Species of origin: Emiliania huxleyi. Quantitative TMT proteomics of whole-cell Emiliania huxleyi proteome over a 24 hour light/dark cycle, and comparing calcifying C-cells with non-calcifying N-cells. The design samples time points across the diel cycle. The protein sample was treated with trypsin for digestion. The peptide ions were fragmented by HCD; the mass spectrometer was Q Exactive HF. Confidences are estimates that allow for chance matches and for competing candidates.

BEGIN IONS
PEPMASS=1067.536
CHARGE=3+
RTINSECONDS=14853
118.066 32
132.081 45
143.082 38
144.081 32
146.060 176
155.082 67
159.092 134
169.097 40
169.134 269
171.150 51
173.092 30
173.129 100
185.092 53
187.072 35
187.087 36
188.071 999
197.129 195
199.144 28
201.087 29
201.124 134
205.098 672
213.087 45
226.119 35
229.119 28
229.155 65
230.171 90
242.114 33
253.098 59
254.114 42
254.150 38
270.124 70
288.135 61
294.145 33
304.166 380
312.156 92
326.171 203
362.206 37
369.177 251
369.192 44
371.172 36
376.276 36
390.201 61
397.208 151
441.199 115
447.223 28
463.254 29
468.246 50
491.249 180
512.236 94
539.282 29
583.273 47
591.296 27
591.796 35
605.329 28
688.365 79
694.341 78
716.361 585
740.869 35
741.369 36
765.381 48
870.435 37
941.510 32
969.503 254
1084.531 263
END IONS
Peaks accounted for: W immonium = 159.092, y(1)-18 = 187.087, y(1) = 205.098, whole tag = 230.171, int. PGV = 254.150, y(2) = 304.166, int. VDP = 312.156, int. PVE = 326.171, a(1) = 362.206, int. PGVD = 369.177, b(1) = 390.201, int. PVEA = 397.208, int. DPVE = 441.199, a(2) = 463.254, int. PVEAA = 468.246, b(2) = 491.249, int. PVEAAA = 539.282, a(4) = 688.365, b(4) = 716.361, b(6) = 870.435, a(7) = 941.510, b(7) = 969.503, b(8) = 1084.531
Candidate: [+229.1629]-C[+57.0215]TPQPGVDPVEAAAALAGESSTATWTVVW
Match confidence: high, 90%
Alternative assignments: none in contention
PTMs: a TMT 6/10/11-plex tag on the N-terminus and carbamidomethylation on C1
Formula: C139[13C]4H219N34[15N]O46S
Matched intensity: 53%
Bond coverage: 8 of 28
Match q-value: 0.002
Source protein: Ribulose bisphosphate carboxylase large chain (rbcL, Q4G3F4)
Location: 46-74
Residues whose order the peaks leave open: P3-Q4, P5-G6, P9-V27